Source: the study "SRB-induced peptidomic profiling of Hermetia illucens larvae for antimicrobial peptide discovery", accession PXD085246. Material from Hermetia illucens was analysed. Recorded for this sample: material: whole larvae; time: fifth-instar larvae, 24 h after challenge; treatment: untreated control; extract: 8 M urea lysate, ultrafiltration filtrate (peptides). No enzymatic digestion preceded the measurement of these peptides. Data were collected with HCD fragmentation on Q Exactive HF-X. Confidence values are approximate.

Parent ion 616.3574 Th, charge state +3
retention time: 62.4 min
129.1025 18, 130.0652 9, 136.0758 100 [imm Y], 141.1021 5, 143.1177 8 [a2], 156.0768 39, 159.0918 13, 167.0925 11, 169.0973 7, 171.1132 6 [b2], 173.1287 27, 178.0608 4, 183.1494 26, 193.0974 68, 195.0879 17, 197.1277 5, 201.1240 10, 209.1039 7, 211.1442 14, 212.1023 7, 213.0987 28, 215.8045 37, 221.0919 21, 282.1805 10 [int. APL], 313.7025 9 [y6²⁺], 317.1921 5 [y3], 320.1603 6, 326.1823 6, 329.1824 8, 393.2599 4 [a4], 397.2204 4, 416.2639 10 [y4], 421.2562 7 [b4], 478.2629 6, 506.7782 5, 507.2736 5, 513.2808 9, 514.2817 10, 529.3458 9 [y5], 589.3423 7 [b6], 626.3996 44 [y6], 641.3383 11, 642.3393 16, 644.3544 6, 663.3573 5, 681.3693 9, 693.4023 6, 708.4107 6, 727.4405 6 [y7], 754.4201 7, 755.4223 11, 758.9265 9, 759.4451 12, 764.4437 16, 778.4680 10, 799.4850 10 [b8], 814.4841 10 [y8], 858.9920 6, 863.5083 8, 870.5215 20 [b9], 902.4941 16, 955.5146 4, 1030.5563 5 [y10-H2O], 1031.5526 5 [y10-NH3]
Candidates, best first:
1. GLLHPAPLAYSTPLVAAR - 99%
Mods: none | Theoretical neutral mass: 1846.0465 Da | Protein match: Larval cuticle protein A2B (HERILL_LOCUS6310, A0A7R8YT67) | Protein positions: 41-58 | Precursor neutral mass: 1846.050 Da | Order not shown by the fragments: G1-L2, L3-H4, P5-A6, P7-L8, A16-R18